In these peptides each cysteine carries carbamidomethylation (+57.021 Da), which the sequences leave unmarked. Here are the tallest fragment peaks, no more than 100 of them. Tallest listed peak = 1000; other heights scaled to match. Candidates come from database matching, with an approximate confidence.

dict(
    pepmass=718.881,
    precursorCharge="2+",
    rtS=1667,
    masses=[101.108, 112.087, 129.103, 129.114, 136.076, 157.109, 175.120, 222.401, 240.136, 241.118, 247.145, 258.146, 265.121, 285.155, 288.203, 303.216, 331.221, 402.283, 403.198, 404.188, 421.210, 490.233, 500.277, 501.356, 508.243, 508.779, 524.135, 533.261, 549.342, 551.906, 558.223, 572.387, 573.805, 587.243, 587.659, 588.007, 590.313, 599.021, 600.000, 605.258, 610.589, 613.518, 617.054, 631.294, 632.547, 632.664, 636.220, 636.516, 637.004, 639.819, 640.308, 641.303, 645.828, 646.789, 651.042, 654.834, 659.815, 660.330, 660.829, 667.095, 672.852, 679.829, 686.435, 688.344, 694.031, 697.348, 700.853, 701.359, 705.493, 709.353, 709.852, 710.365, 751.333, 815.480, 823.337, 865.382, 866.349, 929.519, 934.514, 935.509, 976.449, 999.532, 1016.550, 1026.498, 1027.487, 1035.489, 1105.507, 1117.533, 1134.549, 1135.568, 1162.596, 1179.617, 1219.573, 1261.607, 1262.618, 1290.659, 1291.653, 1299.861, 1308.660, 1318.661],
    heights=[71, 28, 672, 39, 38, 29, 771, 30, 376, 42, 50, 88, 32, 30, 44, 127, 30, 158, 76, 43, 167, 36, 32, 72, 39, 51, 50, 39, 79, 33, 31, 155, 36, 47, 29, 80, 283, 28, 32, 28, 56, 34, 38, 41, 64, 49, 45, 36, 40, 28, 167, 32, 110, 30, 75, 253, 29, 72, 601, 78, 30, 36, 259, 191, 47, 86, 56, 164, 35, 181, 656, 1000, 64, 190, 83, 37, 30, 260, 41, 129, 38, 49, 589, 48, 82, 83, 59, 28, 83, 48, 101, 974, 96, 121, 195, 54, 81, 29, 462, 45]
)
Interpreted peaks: {"175.12": "y1", "303.22": "y2", "402.28": "y3", "501.36": "y4", "572.39": "y5", "686.44": "y6", "815.48": "y7", "929.52": "y8", "1016.55": "y9", "508.78": "y9²⁺", "1179.62": "y10", "590.31": "y10²⁺", "1308.66": "y11", "654.83": "y11²⁺", "258.15": "b2", "421.21": "b3", "508.24": "b4", "751.33": "b6", "865.38": "b7", "1035.49": "b9", "1134.55": "b10", "157.11": "y1-H2O", "999.53": "y9-NH3", "1162.60": "y10-NH3", "1290.66": "y11-H2O", "645.83": "y11-H2O²⁺", "240.14": "b2-H2O", "241.12": "b2-NH3", "403.20": "b3-H2O", "404.19": "b3-NH3", "490.23": "b4-H2O", "605.26": "b5-NH3", "1117.53": "b10-NH3", "101.11": "a1", "710.37": "parent-NH3²⁺", "285.16": "internal NAV", "112.09": "imm R-NH3", "129.11": "imm R", "136.08": "imm Y", "1291.65": "y11-H2O+i"}
Putative peptide: KEYSNENAVVKR (99%)
Monoisotopic mass: 1435.7419 Da
Bond coverage: 11 of 11
Precursor neutral mass: 1435.747 Da
Order taken from the database: none

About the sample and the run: The analysed material came from Homo sapiens. The study asks how tyrosine phosphorylation of RIPK1 regulates TNF-induced cell death and inflammation. For the proteomics part, Flag-tagged human RIPK1 was overexpressed in HEK293T cells and immunoprecipitated to identify associated proteins, including candidate kinases, by LC-MS/MS of excised gel bands. The sample: strain: HEK293T; material: cells; genotype: overexpression of Flag-tagged human RIPK1; treatment: anti-Flag pull-down of Flag-RIPK1; extract: anti-Flag immunoprecipitate, in-gel tryptic digest. Proteins were subjected to digestion with trypsin. Fragmentation: HCD; instrument: Orbitrap Fusion.